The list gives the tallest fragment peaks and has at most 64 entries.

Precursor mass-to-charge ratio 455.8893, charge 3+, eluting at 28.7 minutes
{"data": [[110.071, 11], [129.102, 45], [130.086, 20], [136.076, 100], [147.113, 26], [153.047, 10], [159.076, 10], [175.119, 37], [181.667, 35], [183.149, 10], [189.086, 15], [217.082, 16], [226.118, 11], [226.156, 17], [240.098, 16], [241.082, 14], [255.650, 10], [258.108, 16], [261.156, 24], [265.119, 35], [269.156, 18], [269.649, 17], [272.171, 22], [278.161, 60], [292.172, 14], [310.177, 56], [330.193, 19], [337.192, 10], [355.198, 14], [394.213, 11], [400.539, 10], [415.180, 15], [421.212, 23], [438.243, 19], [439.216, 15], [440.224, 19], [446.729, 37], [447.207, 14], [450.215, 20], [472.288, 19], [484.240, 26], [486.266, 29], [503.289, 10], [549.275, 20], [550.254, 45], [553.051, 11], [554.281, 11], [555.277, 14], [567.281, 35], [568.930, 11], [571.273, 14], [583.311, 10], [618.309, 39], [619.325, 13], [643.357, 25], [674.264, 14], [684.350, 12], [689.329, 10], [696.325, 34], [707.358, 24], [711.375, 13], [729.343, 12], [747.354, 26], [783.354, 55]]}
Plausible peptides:
* PKEEVSEQEYK - firm
Modified residues: none; Molecular formula: C59H92N14O23; Calculated mass: 1364.6460 Da; Precursor error: +0.1 ppm; Bonds covered: 9 of 10; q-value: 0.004; Source protein: Chaperone protein HtpG (htpG, P9WMJ7); Residues: 254-264; Observed mass: 1364.646 Da
Annotated peaks: Imm-Y (136.076) | y2 (310.177) | y6 (783.354) | y4-NH3 (550.254) | y1-H2O (129.102) | y4 (567.281) | y5 (696.325) | y1 (147.113) | b4 (484.240) | y3-H2O (421.212) | y1-NH3 (130.086) | precursor-NH3³⁺ (450.215) | y4-H2O (549.275) | b2 (226.156) | y3 (439.216) | b3 (355.198) | b5 (583.311) | b3-H2O (337.192)

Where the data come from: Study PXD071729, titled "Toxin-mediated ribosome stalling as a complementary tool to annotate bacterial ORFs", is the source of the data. Sample: Mycobacterium tuberculosis H37Rv. Protein digestion was performed with trypsin. Spectra from Orbitrap Eclipse.